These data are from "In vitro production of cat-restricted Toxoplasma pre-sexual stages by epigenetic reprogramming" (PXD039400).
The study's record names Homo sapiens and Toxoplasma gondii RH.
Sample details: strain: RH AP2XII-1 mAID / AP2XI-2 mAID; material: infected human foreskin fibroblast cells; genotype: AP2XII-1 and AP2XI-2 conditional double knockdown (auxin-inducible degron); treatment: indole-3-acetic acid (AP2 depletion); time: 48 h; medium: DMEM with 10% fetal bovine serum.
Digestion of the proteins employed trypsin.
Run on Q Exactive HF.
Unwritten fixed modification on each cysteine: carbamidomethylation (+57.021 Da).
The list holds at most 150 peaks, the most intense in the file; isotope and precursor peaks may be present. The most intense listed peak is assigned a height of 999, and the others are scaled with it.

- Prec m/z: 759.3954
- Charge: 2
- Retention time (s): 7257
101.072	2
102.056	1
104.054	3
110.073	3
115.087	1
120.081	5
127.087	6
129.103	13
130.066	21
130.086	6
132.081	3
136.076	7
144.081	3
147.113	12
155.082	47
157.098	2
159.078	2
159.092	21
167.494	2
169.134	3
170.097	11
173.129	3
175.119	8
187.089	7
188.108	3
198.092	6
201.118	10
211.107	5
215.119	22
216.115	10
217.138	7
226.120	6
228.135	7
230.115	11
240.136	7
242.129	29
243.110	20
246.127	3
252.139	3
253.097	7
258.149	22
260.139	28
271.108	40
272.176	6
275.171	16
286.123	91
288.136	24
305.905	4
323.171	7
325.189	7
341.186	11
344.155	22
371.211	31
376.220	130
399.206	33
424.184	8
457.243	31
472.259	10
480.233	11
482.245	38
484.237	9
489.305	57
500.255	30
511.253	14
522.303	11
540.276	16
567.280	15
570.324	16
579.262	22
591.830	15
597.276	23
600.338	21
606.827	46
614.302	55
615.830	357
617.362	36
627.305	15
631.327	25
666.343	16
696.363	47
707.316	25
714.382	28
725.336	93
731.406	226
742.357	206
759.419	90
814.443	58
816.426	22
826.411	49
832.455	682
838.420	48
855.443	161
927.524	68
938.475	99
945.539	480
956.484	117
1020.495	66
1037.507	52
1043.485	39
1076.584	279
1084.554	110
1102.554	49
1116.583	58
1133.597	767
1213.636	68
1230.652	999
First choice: WTPGMLTNQITQK (99%)
Molecular formula: C67H108N18O20S
Monoisotopic mass: 1516.7708 Da
Precursor mass error: +3.6 ppm
Explained intensity: 72%
Bond coverage: 11 of 12
Protein: Small ribosomal subunit protein uS2 (Q8MPF7)
Organism: Toxoplasma gondii
Interpreted peaks: 147.11: y1 | 275.17: y2 | 376.22: y3 | 489.31: y4 | 617.36: y5 | 731.41: y6 | 832.46: y7 | 945.54: y8 | 1076.58: y9 | 1133.60: y10 | 1230.65: y11 | 615.83: y11^2 | 288.14: b2 | 129.10: y1-H2O | 130.09: y1-NH3 | 600.34: y5-NH3 | 714.38: y6-NH3 | 814.44: y7-H2O | 927.52: y8-H2O | 1116.58: y10-NH3 | 1213.64: y11-NH3 | 606.83: y11-H2O^2 | 260.14: a2 | 127.09: int(PG-CO) | 155.08: int(PG) | 230.12: int(TQ) | 243.11: int(NQ) | 286.12: int(PGM) | 344.16: int(TNQ) | 399.21: int(PGML) | 457.24: int(LTNQ) | 500.26: int(PGMLT) | 614.30: int(PGMLTN) | 101.07: immonium Q | 104.05: immonium M | 159.09: immonium W